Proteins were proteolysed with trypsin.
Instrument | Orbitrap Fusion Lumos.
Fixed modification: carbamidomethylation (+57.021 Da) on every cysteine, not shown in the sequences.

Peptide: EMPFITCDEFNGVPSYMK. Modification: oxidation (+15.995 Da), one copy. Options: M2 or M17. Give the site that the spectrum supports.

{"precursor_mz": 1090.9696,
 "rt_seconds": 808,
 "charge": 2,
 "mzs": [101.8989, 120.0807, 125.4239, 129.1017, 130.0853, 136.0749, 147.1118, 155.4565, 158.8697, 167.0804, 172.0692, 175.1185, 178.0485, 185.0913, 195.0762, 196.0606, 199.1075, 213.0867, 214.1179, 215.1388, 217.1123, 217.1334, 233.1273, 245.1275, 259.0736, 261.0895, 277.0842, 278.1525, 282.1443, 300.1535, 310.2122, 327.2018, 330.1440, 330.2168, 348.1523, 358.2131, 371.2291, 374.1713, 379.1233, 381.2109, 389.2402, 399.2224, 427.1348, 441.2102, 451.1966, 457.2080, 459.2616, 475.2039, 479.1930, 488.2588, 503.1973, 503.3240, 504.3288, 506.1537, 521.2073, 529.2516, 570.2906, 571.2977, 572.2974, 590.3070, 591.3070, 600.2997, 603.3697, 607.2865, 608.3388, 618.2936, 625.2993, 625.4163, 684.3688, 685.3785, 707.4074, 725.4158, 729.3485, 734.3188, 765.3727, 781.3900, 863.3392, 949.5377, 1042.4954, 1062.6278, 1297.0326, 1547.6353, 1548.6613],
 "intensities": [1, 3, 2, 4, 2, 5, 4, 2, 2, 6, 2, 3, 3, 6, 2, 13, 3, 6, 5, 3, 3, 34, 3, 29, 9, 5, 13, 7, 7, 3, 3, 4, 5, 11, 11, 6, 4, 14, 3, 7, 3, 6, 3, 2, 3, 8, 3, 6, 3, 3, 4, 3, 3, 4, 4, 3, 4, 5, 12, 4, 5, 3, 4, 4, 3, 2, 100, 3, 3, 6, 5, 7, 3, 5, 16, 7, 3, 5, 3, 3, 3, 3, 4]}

The residue carrying it is M2: EM(+15.99)PFITCDEFNGVPSYMK. Putting the modification on M2 matches b(2)+ at 277.0842, y(2)+ at 278.1525 and y(5)+ at 625.2993; putting it on M17 does not.

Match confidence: very strong
Labelled peaks: 625.2993 [y(5)+], 277.0842 [b(2)+], 348.1523 [int(PSY)], 259.0736 [b(2)-H2O+], 457.2080 [b(4)-CH4SO+], 278.1525 [y(2)+], 781.3900 [y(7)+], 213.0867 [b(2)-CH4SO+], 358.2131 [int(PFI)], 330.1440 [int(PSY-H2O)], 136.0749 [imm Y], 734.3188 [int(PFITCD)], 607.2865 [y(5)-H2O+], 506.1537 [int(TCDE)], 503.1973 [b(4)-H2O+], 521.2073 [b(4)+], 147.1118 [y(1)+], 570.2906 [b(5)-CH4SO+], 129.1017 [y(1)-H2O+], 1547.6353 [y(13)+], 120.0807 [imm F], 459.2616 [int(PFIT)], 479.1930 [int(PSYM)], 1042.4954 [y(9)+], 441.2102 [y(3)+], 130.0853 [y(1)-NH3+]